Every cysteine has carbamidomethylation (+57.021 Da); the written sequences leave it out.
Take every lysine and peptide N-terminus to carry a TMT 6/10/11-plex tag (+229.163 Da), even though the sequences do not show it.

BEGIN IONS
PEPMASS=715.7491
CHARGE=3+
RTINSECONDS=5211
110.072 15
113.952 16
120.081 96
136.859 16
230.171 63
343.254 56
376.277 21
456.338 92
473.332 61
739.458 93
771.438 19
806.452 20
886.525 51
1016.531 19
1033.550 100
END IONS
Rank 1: LIPADFLIPAQSQHPIR
Probability correct: 0.90
Mods: only the fixed ones; Formula: C97[13C]4H162N25[15N]O25; Calculated monoisotopic mass: 2144.2309 Da; Error: -2.5 ppm; Cleavages seen: 5 of 16; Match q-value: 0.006; Protein's organism: Danio rerio; Precursor neutral mass: 2144.225 Da; Order taken from the database: P3-D5, P9-R17
Peak labels: 1033.550 (y9), 343.254 (b1), 456.338 (b2), 739.458 (b5), 886.525 (b6), 1016.531 (y9-17), 110.072 (Imm-H), 120.081 (Imm-F), 230.171 (tag ion)

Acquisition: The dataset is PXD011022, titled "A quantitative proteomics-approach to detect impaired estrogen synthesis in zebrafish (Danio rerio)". The sample was obtained from Danio rerio. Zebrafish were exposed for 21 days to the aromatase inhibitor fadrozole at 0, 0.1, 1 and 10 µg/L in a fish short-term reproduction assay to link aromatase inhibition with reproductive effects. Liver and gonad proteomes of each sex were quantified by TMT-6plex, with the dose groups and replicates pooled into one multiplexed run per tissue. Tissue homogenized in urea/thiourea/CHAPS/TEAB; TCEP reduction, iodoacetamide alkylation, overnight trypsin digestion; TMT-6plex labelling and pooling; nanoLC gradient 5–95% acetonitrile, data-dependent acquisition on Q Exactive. Sample details: material: testis; time: 21 days exposure. The digestion used trypsin. Source instrument: Q Exactive.